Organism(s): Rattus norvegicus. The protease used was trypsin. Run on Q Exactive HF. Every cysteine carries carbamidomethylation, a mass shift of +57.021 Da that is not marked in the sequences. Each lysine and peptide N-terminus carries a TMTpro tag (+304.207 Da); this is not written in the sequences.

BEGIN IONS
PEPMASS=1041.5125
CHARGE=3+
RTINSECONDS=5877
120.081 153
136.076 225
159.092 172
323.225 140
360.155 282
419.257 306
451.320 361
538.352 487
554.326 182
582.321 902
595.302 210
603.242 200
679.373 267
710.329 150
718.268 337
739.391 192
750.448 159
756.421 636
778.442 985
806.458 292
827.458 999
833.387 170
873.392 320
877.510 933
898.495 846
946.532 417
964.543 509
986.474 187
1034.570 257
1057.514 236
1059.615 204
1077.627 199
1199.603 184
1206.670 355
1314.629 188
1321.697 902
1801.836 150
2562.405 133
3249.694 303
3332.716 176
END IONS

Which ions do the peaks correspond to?
immonium F: 120.081
immonium Y: 136.076
immonium W: 159.092
int DPF: 360.155
b1: 419.257
y1: 451.320
y2: 538.352
a2: 554.326
b2: 582.321
int PFDQD: 603.242
b3: 679.373
int PFDQDD: 718.268
y3-NH3: 739.391
a4: 750.448
y3: 756.421
b4: 778.442
y4: 827.458
b5: 877.510
y5: 898.495
b6-H2O: 946.532
b6: 964.543
b7-H2O: 1059.615
b7: 1077.627
y7: 1199.603
b8: 1206.670
y8: 1314.629
b9: 1321.697
y12: 1801.836

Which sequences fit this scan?
NYPVVSIEDPFDQDDWAAW[+31.9898]SK, 90%

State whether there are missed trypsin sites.
Missed cleavages: none.

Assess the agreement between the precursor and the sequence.
Against the calculated m/z of 1041.5128, the error is -0.3 ppm.

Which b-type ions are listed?
b1, b2, b3, b4, b5, b6, b7, b8 and b9.

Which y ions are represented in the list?
y1, y2, y3, y4, y5, y7, y8 and y12.